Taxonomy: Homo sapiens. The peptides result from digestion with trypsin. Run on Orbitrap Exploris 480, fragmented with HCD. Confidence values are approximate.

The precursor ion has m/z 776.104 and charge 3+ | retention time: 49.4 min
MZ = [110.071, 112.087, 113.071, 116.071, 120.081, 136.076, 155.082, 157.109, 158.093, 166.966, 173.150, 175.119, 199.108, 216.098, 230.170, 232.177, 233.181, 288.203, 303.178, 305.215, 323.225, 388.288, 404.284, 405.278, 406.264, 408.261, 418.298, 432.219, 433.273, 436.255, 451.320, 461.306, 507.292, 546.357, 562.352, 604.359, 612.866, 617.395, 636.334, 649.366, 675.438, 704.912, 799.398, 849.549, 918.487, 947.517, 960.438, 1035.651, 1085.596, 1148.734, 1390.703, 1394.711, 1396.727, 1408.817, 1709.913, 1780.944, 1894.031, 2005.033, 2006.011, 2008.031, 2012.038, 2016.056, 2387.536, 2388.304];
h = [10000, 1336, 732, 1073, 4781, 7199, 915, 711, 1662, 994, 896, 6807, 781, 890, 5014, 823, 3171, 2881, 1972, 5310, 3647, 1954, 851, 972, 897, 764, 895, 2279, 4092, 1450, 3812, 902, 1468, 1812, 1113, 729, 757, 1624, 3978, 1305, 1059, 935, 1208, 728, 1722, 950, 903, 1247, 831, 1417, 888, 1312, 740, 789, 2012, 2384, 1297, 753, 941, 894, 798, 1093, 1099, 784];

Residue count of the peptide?
The peptide is 15 residues long.

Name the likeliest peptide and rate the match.
(tmtpro)-QLAGEDMEISVK(tmtpro)ELR, probability 99%

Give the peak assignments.
R-NH3 immonium 112.087 | y1-H2O 157.109 | y1-NH3 158.093 | y1 175.119 | y2 288.203 | whole tag 305.215 | a1 405.278 | b1 433.273 | b2 546.357 | b3 617.395 | int K(tmtpro)EL 675.438 | y9++ 704.912 | y4 849.549 | b6 918.487 | y14++ 947.517 | y6 1035.651 | y7 1148.734 | y9 1408.817 | y12 1709.913 | y13 1780.944 | y14 1894.031

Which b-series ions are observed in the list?
b1, b2, b3 and b6.

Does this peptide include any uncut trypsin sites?
1 left uncut: after K12.